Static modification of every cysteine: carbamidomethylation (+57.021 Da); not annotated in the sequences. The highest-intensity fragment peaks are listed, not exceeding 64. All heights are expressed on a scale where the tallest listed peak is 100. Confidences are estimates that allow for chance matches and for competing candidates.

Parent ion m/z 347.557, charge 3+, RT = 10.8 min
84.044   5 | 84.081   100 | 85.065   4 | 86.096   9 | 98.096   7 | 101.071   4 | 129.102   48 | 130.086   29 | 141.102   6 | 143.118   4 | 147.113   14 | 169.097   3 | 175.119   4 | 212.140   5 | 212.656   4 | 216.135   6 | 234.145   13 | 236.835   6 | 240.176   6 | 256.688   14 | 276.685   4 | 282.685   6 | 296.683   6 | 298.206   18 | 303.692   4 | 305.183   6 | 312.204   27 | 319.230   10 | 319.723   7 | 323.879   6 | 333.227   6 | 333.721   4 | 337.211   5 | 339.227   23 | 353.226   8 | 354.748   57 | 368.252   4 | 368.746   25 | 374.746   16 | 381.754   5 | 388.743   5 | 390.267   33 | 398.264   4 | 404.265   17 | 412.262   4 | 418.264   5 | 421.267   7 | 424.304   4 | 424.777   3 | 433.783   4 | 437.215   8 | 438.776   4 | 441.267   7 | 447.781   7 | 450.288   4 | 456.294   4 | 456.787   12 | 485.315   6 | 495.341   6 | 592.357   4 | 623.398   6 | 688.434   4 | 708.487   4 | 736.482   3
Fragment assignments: 147.113 y1, 234.145 y2, 305.183 y3, 418.264 y4, 485.315 y8²⁺, 323.879 y8³⁺, 169.097 b2, 495.341 b4, 623.398 b5, 312.204 b5²⁺, 736.482 b6, 368.746 b6²⁺, 404.265 b7²⁺, 447.781 b8²⁺, 129.102 y1-H2O, 130.086 y1-NH3, 216.135 y2-H2O, 303.692 b5-NH3²⁺, 438.776 b8-H2O²⁺, 141.102 a2, 708.487 a6, 424.304 internal PRK[Trimethyl], 84.044 imm. Q-NH3, 84.081 imm. K-NH3, 86.096 imm. L/I, 101.071 imm. Q
Peptide candidates: {"APRK[Trimethyl]QLASK": 0.85}
Calculated mass: 1039.6502 Da
Explained intensity: 52%
Order not shown by the fragments: R3-K4

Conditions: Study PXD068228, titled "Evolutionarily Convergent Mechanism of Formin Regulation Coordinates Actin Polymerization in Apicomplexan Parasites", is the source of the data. Taxonomy: Toxoplasma gondii ME49. The peptides come from proteins digested with trypsin. Measured on Orbitrap Eclipse.